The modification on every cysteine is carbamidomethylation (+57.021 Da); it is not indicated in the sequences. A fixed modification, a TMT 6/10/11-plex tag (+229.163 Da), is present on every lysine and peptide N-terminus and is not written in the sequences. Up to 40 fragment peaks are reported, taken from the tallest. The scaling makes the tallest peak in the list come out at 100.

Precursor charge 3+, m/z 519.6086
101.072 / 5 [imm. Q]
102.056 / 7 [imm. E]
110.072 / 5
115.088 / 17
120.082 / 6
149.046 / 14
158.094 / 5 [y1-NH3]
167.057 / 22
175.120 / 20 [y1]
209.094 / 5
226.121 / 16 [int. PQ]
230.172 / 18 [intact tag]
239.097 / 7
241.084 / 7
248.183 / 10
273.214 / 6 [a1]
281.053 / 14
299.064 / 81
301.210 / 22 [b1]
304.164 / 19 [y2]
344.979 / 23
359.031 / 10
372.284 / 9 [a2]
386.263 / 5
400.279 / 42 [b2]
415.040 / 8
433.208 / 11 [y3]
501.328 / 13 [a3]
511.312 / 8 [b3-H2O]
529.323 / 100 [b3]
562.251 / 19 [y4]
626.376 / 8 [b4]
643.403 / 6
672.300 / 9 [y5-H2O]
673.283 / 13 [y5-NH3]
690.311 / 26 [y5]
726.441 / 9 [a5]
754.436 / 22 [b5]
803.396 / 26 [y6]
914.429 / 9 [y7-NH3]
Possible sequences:
- AVEPQLQEEER: very strong, 99%
PTMs: only the fixed ones; Monoisotopic mass: 1555.8045 Da; Precursor error: -0.3 ppm; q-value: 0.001; Protein: Phospholipid transfer protein (PLTP, P55058); Location: 252-262; Order taken from the database: none

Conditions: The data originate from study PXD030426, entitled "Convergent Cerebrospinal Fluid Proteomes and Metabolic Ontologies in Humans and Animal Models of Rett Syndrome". Organisms in this study: Homo sapiens and Rattus norvegicus. For digestion, trypsin was used. MS instrument: Orbitrap Fusion Lumos | fragmentation: HCD.